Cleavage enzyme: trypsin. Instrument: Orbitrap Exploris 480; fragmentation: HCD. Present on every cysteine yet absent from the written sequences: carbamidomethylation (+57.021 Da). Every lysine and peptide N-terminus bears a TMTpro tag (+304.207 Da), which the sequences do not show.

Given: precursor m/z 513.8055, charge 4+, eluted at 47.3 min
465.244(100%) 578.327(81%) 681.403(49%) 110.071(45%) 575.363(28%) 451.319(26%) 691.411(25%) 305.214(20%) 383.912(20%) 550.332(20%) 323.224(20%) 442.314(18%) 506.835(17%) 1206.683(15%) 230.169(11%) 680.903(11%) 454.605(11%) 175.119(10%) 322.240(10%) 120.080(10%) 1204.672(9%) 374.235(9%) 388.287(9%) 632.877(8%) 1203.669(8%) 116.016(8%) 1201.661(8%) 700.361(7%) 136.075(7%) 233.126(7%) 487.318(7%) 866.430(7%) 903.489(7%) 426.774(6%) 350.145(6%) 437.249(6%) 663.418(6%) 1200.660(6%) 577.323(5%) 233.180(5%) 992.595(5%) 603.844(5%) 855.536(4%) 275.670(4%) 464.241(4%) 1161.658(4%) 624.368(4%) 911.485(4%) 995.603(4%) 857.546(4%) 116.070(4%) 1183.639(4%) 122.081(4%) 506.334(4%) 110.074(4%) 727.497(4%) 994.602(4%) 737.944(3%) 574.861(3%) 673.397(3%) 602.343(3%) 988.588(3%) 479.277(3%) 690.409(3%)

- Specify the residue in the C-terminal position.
  Residue: lysine (K).

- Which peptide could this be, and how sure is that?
  CIIPN[+0.9840]HEKK (99%)

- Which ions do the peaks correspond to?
  Imm-H = 110.071; intact tag = 305.214; PN[+0.9840]H internal = 350.145; y4 3+ = 383.912; a1 = 437.249; y2 2+ = 442.314; y1 = 451.319; y6 3+ = 454.605; b1 = 465.244; y3 2+ = 506.835; a2 = 550.332; y4 2+ = 575.363; b2 = 578.327; y5-NH3 2+ = 624.368; y5 2+ = 632.877; a3 = 663.418; b3-H2O = 673.397; y6 2+ = 681.403; b3 = 691.411; y7 2+ = 737.944; b5 = 903.489; PN[+0.9840]HEK internal = 911.485

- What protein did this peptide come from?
  Myosin-9 (MYH9, P35579), residues 671 to 679.

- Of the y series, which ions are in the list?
  y1, y2, y3, y4, y5, y6 and y7.

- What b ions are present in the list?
  b1, b2, b3 and b5.